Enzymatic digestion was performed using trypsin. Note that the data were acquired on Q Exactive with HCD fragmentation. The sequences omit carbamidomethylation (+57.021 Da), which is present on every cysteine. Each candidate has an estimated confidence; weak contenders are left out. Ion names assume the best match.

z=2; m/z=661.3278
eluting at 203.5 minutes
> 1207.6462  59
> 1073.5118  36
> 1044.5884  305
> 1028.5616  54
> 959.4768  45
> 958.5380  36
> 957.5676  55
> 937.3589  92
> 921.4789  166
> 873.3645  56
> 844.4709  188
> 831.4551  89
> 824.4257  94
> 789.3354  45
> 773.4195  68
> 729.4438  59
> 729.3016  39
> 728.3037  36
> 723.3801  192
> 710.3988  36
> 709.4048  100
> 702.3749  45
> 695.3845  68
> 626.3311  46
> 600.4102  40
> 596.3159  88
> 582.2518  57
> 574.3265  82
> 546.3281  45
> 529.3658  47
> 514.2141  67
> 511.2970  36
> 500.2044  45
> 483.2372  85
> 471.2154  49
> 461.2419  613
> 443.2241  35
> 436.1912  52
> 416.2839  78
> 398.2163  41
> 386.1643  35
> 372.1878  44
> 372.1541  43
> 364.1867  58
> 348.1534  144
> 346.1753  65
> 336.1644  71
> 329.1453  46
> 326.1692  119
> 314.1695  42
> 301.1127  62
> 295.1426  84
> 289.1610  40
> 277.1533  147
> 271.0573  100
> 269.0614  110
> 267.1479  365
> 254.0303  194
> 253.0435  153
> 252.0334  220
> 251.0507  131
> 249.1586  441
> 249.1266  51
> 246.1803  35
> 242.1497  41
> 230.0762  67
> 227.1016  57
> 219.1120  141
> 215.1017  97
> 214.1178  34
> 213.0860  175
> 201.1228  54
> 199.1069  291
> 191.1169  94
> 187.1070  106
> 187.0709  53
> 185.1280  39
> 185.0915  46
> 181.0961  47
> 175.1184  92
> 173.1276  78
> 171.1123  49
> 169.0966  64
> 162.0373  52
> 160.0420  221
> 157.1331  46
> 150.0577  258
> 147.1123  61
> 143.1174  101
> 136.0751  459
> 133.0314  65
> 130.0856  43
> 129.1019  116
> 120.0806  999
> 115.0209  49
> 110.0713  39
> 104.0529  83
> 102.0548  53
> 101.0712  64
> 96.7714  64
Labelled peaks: 150.0577 = y1 +M | 249.1266 = y2 +V | 219.1120 = b2 +FA | 348.1534 = b3 +E | 461.2419 = b4 +L | 574.3265 = b5 +I | 702.3749 = b6 +Q | 773.4195 = b7 +A | 844.4709 = b8 +A | 959.4768 = b9 +D | 1073.5118 = b10 +N | 443.2241 = b4-H2O | 191.1169 = a2 | 546.3281 = a5 | 301.1127 = int(ADN) | 314.1695 = int(AEL) | 329.1453 = int(DNV) | 386.1643 = int(QAAD) | 101.0712 = imm Q | 102.0548 = imm E | 104.0529 = imm M | 120.0806 = imm F
Likeliest peptide: FAELIQAADNVM (almost certain)
Molecular formula: C58H92N14O19S
Calculated mass: 1320.6384 Da
Bonds covered: 10 of 11
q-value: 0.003
Precursor neutral mass: 1320.641 Da
Peptide ends: one end was not made by the enzyme